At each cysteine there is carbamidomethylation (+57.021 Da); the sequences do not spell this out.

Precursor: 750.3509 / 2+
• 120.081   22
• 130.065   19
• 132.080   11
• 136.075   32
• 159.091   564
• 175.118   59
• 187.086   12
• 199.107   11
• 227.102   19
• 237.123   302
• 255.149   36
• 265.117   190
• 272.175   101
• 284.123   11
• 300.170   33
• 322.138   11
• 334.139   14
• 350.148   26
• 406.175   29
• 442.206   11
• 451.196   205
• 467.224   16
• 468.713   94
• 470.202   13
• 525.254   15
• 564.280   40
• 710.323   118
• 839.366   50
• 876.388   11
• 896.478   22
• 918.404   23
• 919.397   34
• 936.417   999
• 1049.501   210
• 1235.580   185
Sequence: TYWLPEGWYER
P(correct): 0.99
Mods: none
Mass error: -0.6 ppm
Explained intensity: 94%
Bonds covered: 7 of 10
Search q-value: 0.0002
Measured neutral mass: 1498.687 Da
Explained peaks: 136.08 imm(Y); 159.09 imm(W); 175.12 y1; 199.11 internal PE-CO; 227.10 internal PE; 237.12 a2; 265.12 b2; 272.18 internal WL-CO; 284.12 internal PEG; 300.17 internal WL; 350.15 internal YW; 451.20 b3; 467.22 y3; 468.71 y7²⁺; 470.20 internal PEGW; 525.25 y8²⁺; 564.28 b4; 710.32 y5; 839.37 y6; 918.40 y7-H2O; 919.40 y7-NH3; 936.42 y7; 1049.50 y8; 1235.58 y9

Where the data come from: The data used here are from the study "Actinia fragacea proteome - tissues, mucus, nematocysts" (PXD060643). Source species: Actinia fragacea. Sample conditions: material: nematocysts; extract: SDT buffer protein extract, trypsin digest. Peptides were generated by digestion with trypsin. Spectrometer: Q Exactive HF.